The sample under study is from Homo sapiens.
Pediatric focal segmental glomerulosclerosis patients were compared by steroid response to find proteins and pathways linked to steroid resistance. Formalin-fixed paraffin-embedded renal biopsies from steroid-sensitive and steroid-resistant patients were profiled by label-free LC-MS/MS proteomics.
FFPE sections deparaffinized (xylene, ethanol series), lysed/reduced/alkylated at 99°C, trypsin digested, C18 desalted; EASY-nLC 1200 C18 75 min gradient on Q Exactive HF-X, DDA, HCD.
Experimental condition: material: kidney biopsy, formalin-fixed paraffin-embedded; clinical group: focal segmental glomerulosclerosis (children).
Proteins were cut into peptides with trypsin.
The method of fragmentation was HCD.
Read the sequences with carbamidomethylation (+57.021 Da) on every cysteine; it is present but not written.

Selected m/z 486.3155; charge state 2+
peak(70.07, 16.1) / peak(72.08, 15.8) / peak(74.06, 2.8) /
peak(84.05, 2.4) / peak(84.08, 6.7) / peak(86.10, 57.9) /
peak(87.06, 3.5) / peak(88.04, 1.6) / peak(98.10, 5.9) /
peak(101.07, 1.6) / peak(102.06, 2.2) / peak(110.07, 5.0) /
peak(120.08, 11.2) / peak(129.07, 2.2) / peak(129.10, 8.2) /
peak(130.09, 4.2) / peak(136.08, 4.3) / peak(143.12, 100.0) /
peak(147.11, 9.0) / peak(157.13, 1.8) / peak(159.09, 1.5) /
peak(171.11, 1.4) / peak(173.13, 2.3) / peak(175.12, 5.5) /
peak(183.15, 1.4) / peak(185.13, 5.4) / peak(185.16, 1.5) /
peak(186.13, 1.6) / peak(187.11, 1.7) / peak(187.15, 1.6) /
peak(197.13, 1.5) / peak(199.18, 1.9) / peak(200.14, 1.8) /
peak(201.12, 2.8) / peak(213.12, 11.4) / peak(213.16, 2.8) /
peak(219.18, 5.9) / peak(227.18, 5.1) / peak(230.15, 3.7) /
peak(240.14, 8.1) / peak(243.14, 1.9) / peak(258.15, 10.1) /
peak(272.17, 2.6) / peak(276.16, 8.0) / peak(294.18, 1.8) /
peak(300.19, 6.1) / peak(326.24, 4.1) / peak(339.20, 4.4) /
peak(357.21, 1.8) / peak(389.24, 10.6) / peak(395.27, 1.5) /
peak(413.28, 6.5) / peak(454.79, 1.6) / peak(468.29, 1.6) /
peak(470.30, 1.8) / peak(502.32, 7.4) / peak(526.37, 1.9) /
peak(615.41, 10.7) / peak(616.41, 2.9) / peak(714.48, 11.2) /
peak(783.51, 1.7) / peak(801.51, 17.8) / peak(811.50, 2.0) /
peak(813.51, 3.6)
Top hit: KEVILLEK (prob. 99%)
Modified residues: none
Chemical formula: C45H82N10O13
Monoisotopic mass: 970.6063 Da
Mass error: +10.5 ppm
Cleavages seen: 6 of 7
Measured neutral mass: 970.616 Da
Order not shown by the fragments: K1-E2
Interpreted peaks: 72.08 imm. V, 84.05 imm. E-H2O, 84.08 imm. K-NH3, 86.10 imm. L/I, 102.06 imm. E, 129.10 y1-H2O, 130.09 y1-NH3, 147.11 y1, 230.15 a2, 240.14 b2-H2O, 258.15 b2, 276.16 y2, 326.24 int VIL, 339.20 b3-H2O, 357.21 b3, 389.24 y3, 470.30 b4, 502.32 y4, 615.41 y5, 714.48 y6